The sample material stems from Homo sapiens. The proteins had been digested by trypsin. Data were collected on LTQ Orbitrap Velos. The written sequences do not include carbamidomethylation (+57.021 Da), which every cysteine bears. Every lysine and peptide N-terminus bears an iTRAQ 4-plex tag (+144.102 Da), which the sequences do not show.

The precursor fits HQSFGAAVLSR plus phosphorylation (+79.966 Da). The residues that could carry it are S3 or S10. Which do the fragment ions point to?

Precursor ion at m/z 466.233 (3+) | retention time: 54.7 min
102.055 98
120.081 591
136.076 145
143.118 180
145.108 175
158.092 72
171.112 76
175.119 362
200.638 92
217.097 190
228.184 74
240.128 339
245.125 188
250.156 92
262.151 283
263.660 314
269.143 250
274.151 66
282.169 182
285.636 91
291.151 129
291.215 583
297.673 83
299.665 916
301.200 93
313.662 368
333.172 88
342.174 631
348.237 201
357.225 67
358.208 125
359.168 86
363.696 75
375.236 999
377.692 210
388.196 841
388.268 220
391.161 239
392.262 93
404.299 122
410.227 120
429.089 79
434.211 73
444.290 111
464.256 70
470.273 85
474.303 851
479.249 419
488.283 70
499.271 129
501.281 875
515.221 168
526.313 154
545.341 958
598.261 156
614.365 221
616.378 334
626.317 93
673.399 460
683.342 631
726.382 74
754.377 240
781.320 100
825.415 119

HQS(ph)FGAAVLSR, with S3 as the site. Take y3 at 375.236, y4 at 474.303 and y5 at 545.341: this evidence fits S3 and not S10.

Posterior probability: 99%
Identified fragments: 375.24 [y3], 545.34 [y5], 474.30 [y4], 342.17 [b5-H3PO4(2+)], 683.34 [b5-H3PO4], 120.08 [imm F], 673.40 [y7], 479.25 [b3-H3PO4], 313.66 [b4-H3PO4(2+)], 175.12 [y1], 240.13 [b3-H3PO4(2+)], 616.38 [y6], 262.15 [y2], 754.38 [b6-H3PO4], 391.16 [b5(2+)], 377.69 [b6-H3PO4(2+)], 245.13 [y2-NH3], 282.17 [b1], 143.12 [int. AV-CO], 145.11 [whole tag], 358.21 [y3-NH3], 410.23 [b2], 825.42 [b7-H3PO4], 781.32 [b5], 626.32 [b4-H3PO4], 171.11 [int. AV], 158.09 [y1-NH3], 357.23 [y3-H2O]